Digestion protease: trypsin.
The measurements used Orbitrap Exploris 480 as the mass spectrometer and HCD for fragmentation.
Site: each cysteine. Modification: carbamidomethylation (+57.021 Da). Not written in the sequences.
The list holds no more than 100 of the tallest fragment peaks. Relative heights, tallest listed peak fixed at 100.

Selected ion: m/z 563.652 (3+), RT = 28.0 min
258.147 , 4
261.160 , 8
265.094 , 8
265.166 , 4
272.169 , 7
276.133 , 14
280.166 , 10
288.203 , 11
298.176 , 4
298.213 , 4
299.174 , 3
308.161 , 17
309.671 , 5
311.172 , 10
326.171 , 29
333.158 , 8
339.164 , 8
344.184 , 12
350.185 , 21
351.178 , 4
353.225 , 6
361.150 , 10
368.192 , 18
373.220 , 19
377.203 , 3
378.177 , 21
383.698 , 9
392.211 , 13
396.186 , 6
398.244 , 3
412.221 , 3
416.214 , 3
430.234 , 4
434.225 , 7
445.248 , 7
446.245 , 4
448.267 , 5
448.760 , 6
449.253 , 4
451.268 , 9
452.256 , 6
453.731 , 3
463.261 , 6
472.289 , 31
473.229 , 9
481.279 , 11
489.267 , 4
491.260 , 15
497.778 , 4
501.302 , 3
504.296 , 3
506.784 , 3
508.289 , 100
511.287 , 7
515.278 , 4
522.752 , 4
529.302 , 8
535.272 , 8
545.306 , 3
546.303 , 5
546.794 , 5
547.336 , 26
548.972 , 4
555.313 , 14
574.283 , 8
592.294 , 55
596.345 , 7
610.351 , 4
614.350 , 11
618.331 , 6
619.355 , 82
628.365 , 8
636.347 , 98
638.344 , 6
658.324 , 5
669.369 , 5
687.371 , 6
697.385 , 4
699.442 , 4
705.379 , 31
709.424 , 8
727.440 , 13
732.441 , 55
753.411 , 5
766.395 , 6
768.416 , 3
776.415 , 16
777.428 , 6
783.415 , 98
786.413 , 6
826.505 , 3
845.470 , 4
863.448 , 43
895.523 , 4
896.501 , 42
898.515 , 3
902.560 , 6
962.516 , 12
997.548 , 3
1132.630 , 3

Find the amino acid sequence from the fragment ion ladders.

Charge 3+ and m/z 563.652 put the neutral mass of the precursor at 1687.934 Da.

y series, read from the C-terminus, starting from water plus a proton (19.018):
y(n) 377.203: +358.185 = a gap, left open
y(n) 434.225: +57.022 = G
y(n) 535.272: +101.047 = T
y(n) 592.294: +57.022 = G
y(n) 705.379: +113.085 = L/I
y(n) 776.415: +71.036 = A
y(n) 863.448: +87.033 = S
y(n) 962.516: +99.068 = V
y(n) 1132.630: +170.114 = possibly A + V, or G + L/I (order not shown)
Step from the final y ion to the whole peptide (MH+): 556.31 = a gap, left open

b ladder, read from the N-terminal end, beginning with a proton (1.007):
b(n) 298.213: +297.206 = a gap, left open
b(n) 614.350: +316.137 = possibly C(+57.02) + R (order not shown)
b(n) 727.440: +113.090 = L/I
b(n) 826.505: +99.065 = V

b 298.213 plus y 1132.630 differs from the neutral mass plus two protons by 259.11 = possibly C(+57.02) + V, or M + Q (order not shown)
b 614.350 plus y 1132.630 differs from the neutral mass plus two protons by 57.03 = G

Result: [297.206][259.11]GLVSALGTG[358.185], incomplete where a mass is shown. Any L could be I.

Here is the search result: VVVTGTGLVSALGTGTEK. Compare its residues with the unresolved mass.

297.206 = VVV (calculated 297.205)
259.11 = TGT (calculated 259.117)
358.185 = TEK (calculated 358.185)
Total: 1687.936 Da calculated, 1687.934 Da from the precursor.

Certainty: high
Fragment annotation: 592.294: y(6); 863.448: y(9); 705.379: y(7); 776.415: y(8); 727.440: b(8); 344.184: y(7)-H2O++; 962.516: y(10); 614.350: b(7); 709.424: b(8)-H2O; 529.302: y(11)-H2O++; 535.272: y(5); 574.283: y(6)-H2O; 434.225: y(4); 596.345: b(7)-H2O; 687.371: y(7)-H2O; 258.147: y(2)-H2O; 895.523: b(10)-H2O; 699.442: a(8); 298.213: b(3); 826.505: b(9); 377.203: y(3); 416.214: y(4)-H2O; 1132.630: y(12)
Probable co-eluting peptide: ETLFQGYLR/2 at m/z 563.80, with 288.203: y(2); 451.268: y(3); 508.289: y(4); 636.347: y(5); 783.415: y(6); 896.501: y(7); 997.548: y(8)